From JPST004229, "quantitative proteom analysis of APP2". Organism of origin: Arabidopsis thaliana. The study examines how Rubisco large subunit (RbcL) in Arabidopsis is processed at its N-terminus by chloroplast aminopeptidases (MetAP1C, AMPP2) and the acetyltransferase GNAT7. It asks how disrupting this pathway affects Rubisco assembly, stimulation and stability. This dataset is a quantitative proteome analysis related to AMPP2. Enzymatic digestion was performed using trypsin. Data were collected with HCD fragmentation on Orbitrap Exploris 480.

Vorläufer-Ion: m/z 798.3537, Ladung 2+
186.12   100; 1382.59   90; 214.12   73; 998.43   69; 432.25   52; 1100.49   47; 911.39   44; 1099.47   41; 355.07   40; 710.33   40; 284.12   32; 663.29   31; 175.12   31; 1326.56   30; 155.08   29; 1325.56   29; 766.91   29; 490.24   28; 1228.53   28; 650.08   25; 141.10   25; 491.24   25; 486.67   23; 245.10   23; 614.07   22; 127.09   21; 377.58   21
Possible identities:
#1 NVGPETSNSGYGSGNR (99%)
Mods: none; Theoretical neutral mass: 1594.6972 Da; Precursor error: -2.7 ppm; Share of listed intensity explained: 68%; Cleavages seen: 9 of 15; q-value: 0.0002; Neutral mass: 1594.693 Da
Fragment ions: 127.09 [int. GP-CO] | 155.08 [int. GP] | 175.12 [y1] | 186.12 [a2] | 214.12 [b2] | 284.12 [int. GPE] | 490.24 [y5] | 663.29 [y13(2+)] | 710.33 [y7] | 911.39 [y9] | 998.43 [y10] | 1099.47 [y11] | 1228.53 [y12] | 1325.56 [y13] | 1326.56 [y13 M+1] | 1382.59 [y14]